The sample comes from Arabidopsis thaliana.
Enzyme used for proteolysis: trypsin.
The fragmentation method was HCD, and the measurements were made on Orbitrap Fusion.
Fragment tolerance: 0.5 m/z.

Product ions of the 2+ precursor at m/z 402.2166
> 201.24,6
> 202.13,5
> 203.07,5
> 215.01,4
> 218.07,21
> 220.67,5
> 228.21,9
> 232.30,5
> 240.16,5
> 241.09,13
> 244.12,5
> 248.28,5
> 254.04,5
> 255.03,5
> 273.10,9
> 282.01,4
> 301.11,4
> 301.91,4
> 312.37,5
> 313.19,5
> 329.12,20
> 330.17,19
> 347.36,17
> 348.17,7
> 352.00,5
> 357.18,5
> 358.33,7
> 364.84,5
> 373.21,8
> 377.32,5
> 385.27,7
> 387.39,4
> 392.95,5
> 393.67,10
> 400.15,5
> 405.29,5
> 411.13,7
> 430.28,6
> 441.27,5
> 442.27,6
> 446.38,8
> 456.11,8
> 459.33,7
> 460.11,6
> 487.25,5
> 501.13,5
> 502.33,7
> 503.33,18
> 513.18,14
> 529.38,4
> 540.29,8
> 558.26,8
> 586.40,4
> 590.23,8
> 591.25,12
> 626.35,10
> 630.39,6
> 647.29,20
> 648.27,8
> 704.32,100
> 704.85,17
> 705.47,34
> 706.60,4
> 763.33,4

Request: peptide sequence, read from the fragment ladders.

Neutral mass 802.419 Da (precursor m/z 402.2166, 2+).

y series, read from the C-terminus, beginning at water plus a proton (19.018):
y2 218.07: +199.05 = possibly A + K/Q (order not shown)
y3 347.36: +129.29 = E
y4 446.38: +99.02 = V
y5 503.33: +56.95 = G
y6 590.23: +86.90 = S
y7 647.29: +57.06 = G
y8 704.32: +57.03 = G
Interval from the last y ion to the full peptide (MH+): 99.11 = V

For the b series, read from the N-terminus and start from a proton (1.007):
b 301.11: +300.10 = possibly H + Y, or N + W (order not shown)
b 358.33: +57.22 = G
b 586.40: +228.07 = possibly D + L/I, or E + V, or M + P, or N + N (order not shown)
How far from the last b ion to MH+ minus water? 199.02 = possibly A + K/Q (order not shown)

Reading, N- to C-terminus: VGGSGVE{199.05} (unresolved stretches are given as masses).

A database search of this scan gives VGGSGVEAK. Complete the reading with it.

AK weighs 199.132, for the gap of 199.05.
The whole peptide comes to 802.418 Da, against 802.419 measured.

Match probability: 99%
Assigned peaks:
218.07 y2
301.11 b4
329.12 y3-H2O
347.36 y3
358.33 b5
446.38 y4
503.33 y5
586.40 b7
590.23 y6
630.39 y7-NH3
647.29 y7
648.27 y7 iso1
704.32 y8